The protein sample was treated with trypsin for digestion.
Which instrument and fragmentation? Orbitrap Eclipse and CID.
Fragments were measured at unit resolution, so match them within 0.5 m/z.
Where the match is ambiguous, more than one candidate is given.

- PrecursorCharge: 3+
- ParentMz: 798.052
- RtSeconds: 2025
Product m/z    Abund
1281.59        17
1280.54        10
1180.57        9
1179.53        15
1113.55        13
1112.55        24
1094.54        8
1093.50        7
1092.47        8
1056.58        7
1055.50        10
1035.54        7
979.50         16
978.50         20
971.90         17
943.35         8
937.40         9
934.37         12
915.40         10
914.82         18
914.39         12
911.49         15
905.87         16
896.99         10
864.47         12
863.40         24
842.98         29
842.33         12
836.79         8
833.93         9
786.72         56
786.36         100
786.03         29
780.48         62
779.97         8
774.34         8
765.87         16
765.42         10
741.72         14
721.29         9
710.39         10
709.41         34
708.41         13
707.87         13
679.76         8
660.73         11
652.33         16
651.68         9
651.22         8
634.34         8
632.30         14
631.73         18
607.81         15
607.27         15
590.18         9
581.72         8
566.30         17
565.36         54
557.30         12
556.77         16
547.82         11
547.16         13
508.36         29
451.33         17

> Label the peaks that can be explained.
451.33 -> y1; 508.36 -> y2; 565.36 -> y3; 652.33 -> y4; 709.41 -> y5; 911.49 -> y7; 1055.50 -> y9; 1112.55 -> y10; 556.77 -> y10++; 607.27 -> y11++; 651.22 -> y12++; 707.87 -> y14++; 765.42 -> y15++; 836.79 -> y17++; 937.40 -> y20++; 721.29 -> b6; 863.40 -> b8; 978.50 -> b9; 1035.54 -> b10; 1092.47 -> b11; 1179.53 -> b12; 1280.54 -> b13; 842.33 -> b18++; 914.39 -> b20++; 1094.54 -> y10-H2O; 774.34 -> b7-H2O; 566.30 -> y3 isotope; 710.39 -> y5 isotope; 864.47 -> b8 isotope; 1056.58 -> y9 isotope; 1113.55 -> y10 isotope; 1180.57 -> b12 isotope

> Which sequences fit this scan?
[+304.2071]-GSAGGSAADGGSTGGSDSGSGGK[+304.2071]
Probability correct: 99%